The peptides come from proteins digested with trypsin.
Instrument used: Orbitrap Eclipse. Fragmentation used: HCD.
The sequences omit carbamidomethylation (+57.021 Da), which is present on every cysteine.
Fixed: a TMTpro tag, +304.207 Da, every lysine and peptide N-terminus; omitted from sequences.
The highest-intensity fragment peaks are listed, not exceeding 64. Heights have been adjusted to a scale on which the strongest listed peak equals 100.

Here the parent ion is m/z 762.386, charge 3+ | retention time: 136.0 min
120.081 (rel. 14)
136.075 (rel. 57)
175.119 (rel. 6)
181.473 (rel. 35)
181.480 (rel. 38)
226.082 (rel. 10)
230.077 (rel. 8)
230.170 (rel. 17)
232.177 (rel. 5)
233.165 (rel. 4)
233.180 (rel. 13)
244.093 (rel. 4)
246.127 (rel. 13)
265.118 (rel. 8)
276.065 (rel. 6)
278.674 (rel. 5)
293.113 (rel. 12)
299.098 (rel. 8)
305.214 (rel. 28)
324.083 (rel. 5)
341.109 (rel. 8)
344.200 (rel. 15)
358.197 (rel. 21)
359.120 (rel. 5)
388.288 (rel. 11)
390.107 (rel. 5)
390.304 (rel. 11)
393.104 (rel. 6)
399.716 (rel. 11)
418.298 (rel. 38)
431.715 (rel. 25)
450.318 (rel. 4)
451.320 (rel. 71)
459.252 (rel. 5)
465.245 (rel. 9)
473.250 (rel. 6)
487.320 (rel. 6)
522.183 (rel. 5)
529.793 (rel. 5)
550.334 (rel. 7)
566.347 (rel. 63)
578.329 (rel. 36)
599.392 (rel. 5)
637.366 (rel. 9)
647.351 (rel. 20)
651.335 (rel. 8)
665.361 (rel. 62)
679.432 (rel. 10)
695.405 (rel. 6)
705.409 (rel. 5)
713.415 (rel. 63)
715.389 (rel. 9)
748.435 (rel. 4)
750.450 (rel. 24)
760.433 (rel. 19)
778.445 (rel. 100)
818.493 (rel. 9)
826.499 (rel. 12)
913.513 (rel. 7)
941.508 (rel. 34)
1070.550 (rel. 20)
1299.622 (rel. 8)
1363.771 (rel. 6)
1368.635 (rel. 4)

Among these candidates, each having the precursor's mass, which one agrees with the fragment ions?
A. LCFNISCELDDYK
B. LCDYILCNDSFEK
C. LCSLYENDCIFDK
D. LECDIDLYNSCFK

It's C: LCSLYENDCIFDK.

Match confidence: very high
Annotated peaks: 778.445: b4, 451.320: y1, 713.415: y3, 566.347: y2, 665.361: b3, 136.075: imm(Y), 418.298: b1, 578.329: b2, 941.508: b5, 305.214: tag ion, 750.450: a4, 647.351: b3-H2O, 1070.550: b6, 760.433: b4-H2O, 120.081: imm(F), 826.499: y4, 293.113: YE internal, 390.304: a1, 226.082: EN-H2O internal, 637.366: a3, 265.118: YE-CO internal, 341.109: END-H2O internal, 230.077: ND internal, 1299.622: b8, 550.334: a2, 913.513: a5, 276.065: DC internal, 695.405: y3-H2O, 359.120: END internal, 522.183: YEND internal, 390.107: NDC internal, 244.093: EN internal